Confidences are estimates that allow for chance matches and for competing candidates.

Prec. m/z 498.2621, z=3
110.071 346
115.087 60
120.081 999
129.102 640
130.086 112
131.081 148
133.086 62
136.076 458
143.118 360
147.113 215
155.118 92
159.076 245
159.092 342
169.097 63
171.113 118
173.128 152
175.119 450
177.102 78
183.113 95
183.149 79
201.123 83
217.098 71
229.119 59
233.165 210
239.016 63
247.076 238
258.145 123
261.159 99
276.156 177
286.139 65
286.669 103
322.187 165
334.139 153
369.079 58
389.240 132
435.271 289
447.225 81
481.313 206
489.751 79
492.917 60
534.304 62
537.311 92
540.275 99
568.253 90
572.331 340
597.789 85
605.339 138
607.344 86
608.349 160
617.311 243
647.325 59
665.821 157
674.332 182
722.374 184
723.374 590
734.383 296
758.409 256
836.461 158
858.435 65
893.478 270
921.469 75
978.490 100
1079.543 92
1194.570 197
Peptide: KAVDTGYWHLFR
Est. probability: 99%
Matched intensity: 53%; Measured neutral mass: 1491.764 Da; Residues the ladder does not order: K1-A2
Peak annotations: {"y1": 175.119, "y2": 322.187, "y3": 435.271, "y4": 572.331, "y4^2": 286.669, "y5": 758.409, "y6": 921.469, "y7": 978.490, "y7^2": 489.751, "y8": 1079.543, "y8^2": 540.275, "y9": 1194.570, "y9^2": 597.789, "y10^2": 647.325, "b5^2": 258.145, "y11-17^2": 674.332, "b2-17": 183.113, "int TG-28": 131.081, "int AV-28": 143.118, "int TG": 159.076, "int AV": 171.113, "int LF-28": 233.165, "int LF": 261.159, "int AVD": 286.139, "Imm-H": 110.071, "Imm-F": 120.081, "Imm-Y": 136.076, "Imm-W": 159.092}

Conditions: Digestion protease: trypsin. Recorded with HCD fragmentation (instrument: Orbitrap Exploris 480).